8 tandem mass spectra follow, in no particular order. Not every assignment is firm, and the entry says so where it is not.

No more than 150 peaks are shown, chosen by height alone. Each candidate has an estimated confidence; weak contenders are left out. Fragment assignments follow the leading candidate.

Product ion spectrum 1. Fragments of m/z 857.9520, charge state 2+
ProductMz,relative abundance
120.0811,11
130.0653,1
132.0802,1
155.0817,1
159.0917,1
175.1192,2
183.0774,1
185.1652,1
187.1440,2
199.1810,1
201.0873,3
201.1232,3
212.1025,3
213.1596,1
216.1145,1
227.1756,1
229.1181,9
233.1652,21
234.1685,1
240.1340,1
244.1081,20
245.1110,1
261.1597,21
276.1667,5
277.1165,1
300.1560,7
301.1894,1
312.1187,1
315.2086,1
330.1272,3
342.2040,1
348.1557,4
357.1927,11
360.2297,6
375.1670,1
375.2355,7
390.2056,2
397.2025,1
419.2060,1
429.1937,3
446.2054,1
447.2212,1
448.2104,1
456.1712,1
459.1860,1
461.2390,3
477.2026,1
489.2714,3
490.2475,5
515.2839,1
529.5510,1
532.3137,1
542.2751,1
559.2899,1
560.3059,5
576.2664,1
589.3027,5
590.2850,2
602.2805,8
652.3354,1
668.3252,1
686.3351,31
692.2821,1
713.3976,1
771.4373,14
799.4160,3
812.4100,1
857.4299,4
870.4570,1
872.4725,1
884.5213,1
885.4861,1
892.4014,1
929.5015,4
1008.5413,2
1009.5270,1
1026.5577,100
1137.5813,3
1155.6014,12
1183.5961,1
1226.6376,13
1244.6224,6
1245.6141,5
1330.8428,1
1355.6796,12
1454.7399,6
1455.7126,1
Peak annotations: 175.1192 y1; 375.2355 y3; 771.4373 y7; 929.5015 y9; 1026.5577 y10; 1155.6014 y11; 1226.6376 y12; 1355.6796 y13; 1454.7399 y14; 261.1597 b2; 360.2297 b3; 489.2714 b4; 560.3059 b5; 1008.5413 y10-18; 1009.5270 y10-17; 1137.5813 y11-18; 233.1652 a2; 532.3137 a5; 155.0817 internal PG; 183.0774 internal EA-18; 185.1652 internal IV-28; 201.0873 internal EA; 201.1232 internal LS; 213.1596 internal IV; 229.1181 internal VE; 300.1560 internal VEA; 312.1187 internal EAE-18; 330.1272 internal EAE; 342.2040 internal IVE; 120.0811 immonium F; 234.1685 a2+i
Peptide call: FIVEAEPGTPLADLSR (almost certain, 99%)
PTMs: none; Mass error: -2.5 ppm; Precursor neutral mass: 1713.889 Da; Order not fixed by the main ion series: F1-I2, G8-T9, P10-D13, L14-S15

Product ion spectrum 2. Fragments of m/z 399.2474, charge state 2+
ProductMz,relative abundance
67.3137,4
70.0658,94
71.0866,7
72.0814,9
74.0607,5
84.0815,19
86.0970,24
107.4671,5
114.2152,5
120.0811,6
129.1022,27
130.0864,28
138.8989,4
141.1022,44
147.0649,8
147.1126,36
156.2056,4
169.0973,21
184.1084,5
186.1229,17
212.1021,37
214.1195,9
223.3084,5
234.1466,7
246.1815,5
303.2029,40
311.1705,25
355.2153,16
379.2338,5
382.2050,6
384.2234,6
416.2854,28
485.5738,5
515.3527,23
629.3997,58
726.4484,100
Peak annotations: 147.1126 y1; 246.1815 y2; 303.2029 y3; 416.2854 y4; 515.3527 y5; 629.3997 y6; 726.4484 y7; 169.0973 b2; 382.2050 b4; 129.1022 y1-18; 130.0864 y1-17; 355.2153 y7-17^2; 141.1022 a2; 184.1084 internal PN-28; 186.1229 internal NV-28; 212.1021 internal PN; 214.1195 internal NV; 311.1705 internal PNV; 384.2234 internal NVIG; 70.0658 immonium P; 72.0814 immonium V; 84.0815 immonium K-17; 86.0970 immonium L/I
Peptide call: APNVIGVK (almost certain, 99%)
PTMs: none; Mass error: -0.6 ppm; Precursor neutral mass: 796.480 Da; Order not fixed by the main ion series: none

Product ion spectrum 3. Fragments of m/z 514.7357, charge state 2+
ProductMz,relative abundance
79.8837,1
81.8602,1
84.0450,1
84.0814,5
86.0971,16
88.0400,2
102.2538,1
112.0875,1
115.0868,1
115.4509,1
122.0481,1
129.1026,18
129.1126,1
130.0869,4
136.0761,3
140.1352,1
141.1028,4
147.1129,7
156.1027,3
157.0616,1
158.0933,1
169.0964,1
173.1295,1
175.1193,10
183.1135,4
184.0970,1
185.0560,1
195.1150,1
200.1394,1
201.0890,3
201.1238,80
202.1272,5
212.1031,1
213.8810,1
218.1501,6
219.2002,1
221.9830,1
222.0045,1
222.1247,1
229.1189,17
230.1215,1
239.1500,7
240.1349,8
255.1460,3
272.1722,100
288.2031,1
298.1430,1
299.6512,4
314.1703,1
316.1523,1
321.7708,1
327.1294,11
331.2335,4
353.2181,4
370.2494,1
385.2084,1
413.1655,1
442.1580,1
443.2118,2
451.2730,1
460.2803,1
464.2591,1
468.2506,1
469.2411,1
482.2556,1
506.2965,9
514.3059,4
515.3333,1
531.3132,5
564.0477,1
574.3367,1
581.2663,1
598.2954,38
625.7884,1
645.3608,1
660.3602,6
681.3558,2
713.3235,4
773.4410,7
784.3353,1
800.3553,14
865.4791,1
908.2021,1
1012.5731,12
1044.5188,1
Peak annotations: 175.1193 y1; 272.1722 y2; 598.2954 y5; 299.6512 y5^2; 713.3235 y6; 800.3553 y7; 229.1189 b2; 316.1523 b3; 158.0933 y1-17; 255.1460 y2-17; 581.2663 y5-17; 298.1430 b3-18; 413.1655 b4-18; 88.0400 a1; 201.1238 a2; 212.1031 internal PN; 327.1294 internal DPN; 442.1580 internal DPND; 86.0971 immonium L/I; 112.0875 immonium R-17; 129.1126 immonium R; 202.1272 a2+i; 230.1215 b2+i
Peptide call: DLSDPNDPR (almost certain, 99%)
PTMs: none; Mass error: -0.2 ppm; Precursor neutral mass: 1027.457 Da; Order not fixed by the main ion series: D1-L2, P5-D7

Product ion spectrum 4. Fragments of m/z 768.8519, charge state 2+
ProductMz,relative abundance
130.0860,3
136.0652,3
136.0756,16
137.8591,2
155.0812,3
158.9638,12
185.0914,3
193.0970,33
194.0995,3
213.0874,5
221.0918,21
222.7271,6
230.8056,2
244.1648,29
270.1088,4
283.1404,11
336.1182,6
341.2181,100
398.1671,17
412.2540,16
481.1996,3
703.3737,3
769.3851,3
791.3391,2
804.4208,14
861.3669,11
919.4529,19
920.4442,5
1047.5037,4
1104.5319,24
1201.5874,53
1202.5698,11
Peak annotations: 244.1648 y2; 341.2181 y3; 412.2540 y4; 703.3737 y6; 804.4208 y7; 919.4529 y8; 1047.5037 y9; 1104.5319 y10; 1201.5874 y11; 221.0918 b2; 336.1182 b3; 130.0860 y1-17; 193.0970 a2; 155.0812 internal PG; 185.0914 internal DP-28; 213.0874 internal DP; 270.1088 internal DPG; 283.1404 internal PGQ; 398.1671 internal DPGQ; 136.0756 immonium Y; 194.0995 a2+i
Peptide call: GYDPGQDTYQAPPK (almost certain, 99%)
PTMs: none; Mass error: +0.0 ppm; Precursor neutral mass: 1535.689 Da; Order not fixed by the main ion series: G1-Y2, Y9-Q10, P13-K14

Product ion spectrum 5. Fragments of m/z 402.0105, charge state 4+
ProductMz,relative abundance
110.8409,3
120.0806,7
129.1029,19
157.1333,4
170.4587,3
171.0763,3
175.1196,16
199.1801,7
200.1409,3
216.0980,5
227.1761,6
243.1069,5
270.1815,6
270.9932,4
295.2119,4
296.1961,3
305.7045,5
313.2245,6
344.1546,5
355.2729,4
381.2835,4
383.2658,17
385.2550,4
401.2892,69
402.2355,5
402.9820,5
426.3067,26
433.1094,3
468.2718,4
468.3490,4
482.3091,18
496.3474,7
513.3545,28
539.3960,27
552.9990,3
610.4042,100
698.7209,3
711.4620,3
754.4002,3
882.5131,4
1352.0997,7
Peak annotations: 513.3545 y4; 610.4042 y5; 305.7045 y5^2; 711.4620 y6; 882.5131 y8; 200.1409 b2; 313.2245 b3; 426.3067 b4; 539.3960 b5; 129.1029 y1-18; 468.2718 y9-18^2; 295.2119 b3-18; 296.1961 b3-17; 199.1801 internal LI-28; 216.0980 internal NT; 227.1761 internal LI; 355.2729 internal KLI
Peptide call: AKLILIAGNTPPLRK (almost certain, 99%)
PTMs: none; Mass error: -0.5 ppm; Precursor neutral mass: 1604.013 Da; Order not fixed by the main ion series: A1-K2, I6-A7, G8-N9, P12-K15

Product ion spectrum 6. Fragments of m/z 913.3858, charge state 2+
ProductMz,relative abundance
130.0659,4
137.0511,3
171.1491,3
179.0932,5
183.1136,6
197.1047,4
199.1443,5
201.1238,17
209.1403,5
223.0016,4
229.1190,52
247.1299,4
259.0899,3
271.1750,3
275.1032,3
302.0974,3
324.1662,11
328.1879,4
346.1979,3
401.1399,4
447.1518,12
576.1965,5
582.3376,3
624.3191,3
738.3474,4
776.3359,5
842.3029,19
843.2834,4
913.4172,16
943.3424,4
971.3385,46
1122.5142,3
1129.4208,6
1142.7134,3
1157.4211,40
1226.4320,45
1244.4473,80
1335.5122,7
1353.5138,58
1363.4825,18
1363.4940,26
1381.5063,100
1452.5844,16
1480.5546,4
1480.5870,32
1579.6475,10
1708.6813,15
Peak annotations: 247.1299 y2; 346.1979 y3; 776.3359 y13^2; 275.1032 b2; 447.1518 b4; 576.1965 b5; 842.3029 b7; 971.3385 b8; 1157.4211 b9; 1244.4473 b10; 1381.5063 b11; 1480.5870 b12; 1579.6475 b13; 1708.6813 b14; 229.1190 y2-18; 328.1879 y3-18; 1226.4320 b10-18; 1363.4940 b11-18; 943.3424 a8; 1129.4208 a9; 1353.5138 a11; 1452.5844 a12; 171.1491 internal VV-28; 199.1443 internal VV; 302.0974 internal GDE; 324.1662 internal SHV
Peptide call: (pyro)-QYGDEEHEWSHVVEV (almost certain, 99%)
PTMs: cyclisation to pyroglutamate on the N-terminus; Mass error: -1.1 ppm; Precursor neutral mass: 1824.757 Da; Order not fixed by the main ion series: Q1-Y2, G3-D4, E6-H7

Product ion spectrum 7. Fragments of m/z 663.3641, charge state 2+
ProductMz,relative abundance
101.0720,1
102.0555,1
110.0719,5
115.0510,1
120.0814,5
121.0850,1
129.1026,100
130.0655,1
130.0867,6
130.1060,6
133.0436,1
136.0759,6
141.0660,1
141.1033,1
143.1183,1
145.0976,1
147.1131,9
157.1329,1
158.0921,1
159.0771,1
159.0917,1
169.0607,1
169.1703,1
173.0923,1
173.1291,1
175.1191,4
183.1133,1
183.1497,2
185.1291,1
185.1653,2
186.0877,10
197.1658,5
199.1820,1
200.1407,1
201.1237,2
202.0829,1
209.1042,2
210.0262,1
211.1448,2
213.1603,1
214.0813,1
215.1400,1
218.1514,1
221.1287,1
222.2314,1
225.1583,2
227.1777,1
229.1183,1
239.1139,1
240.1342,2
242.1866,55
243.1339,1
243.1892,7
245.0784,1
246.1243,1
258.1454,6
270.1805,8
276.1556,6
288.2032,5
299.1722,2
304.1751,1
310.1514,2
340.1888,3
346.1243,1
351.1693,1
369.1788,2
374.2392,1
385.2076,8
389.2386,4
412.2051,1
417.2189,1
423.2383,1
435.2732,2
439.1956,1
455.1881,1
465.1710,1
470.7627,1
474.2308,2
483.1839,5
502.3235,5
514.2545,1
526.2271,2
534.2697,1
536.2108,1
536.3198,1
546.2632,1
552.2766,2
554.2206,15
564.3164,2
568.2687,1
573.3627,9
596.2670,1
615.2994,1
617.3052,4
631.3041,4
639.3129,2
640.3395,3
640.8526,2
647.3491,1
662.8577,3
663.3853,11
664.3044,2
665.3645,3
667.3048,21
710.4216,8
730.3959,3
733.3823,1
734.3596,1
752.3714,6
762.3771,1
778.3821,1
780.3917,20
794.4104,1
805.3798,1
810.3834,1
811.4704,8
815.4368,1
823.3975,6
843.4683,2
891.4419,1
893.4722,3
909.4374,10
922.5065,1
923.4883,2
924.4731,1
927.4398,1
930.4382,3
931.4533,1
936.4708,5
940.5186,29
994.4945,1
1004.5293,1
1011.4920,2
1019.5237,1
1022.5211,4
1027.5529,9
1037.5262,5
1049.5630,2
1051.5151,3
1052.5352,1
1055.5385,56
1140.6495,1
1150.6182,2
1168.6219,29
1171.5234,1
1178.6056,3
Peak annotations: 175.1191 y1; 417.2189 y3; 546.2632 y4; 617.3052 y5; 843.4683 y7; 940.5186 y8; 470.7627 y8^2; 1027.5529 y9; 1140.6495 y10; 186.0877 b2; 299.1722 b3; 922.5065 y8-18; 923.4883 y8-17; 169.0607 b2-17; 369.1788 b4-17; 158.0921 a2; 101.0720 immonium Q; 102.0555 immonium E
Peptide call: ANISPLLAEQNR (highly likely, 90%)
PTMs: none; Mass error: +2.8 ppm; Precursor neutral mass: 1324.714 Da; Order not fixed by the main ion series: A1-N2, Q10-N11

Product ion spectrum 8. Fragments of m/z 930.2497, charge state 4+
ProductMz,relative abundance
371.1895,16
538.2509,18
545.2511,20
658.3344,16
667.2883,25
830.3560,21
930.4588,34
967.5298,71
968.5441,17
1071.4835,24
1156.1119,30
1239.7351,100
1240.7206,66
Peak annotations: 1239.7351 y12; 658.3344 b5; 967.5298 b8; 371.1895 internal LEQ; 538.2509 internal PPDID; 545.2511 internal PNFW
Peptide call: IPNFWPLVLEQAPPDIDEYIQPQDSALLLAALK (about even, 60%)
Precursor neutral mass: 3716.970 Da

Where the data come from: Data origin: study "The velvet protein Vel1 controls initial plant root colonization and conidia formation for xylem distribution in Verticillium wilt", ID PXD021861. The sample originates from Verticillium dahliae JR2. Digested with trypsin. The instrument in this experiment was Q Exactive HF. Peaks come from MaxQuant's processed lists, in which most multiply charged fragments are given as 1+.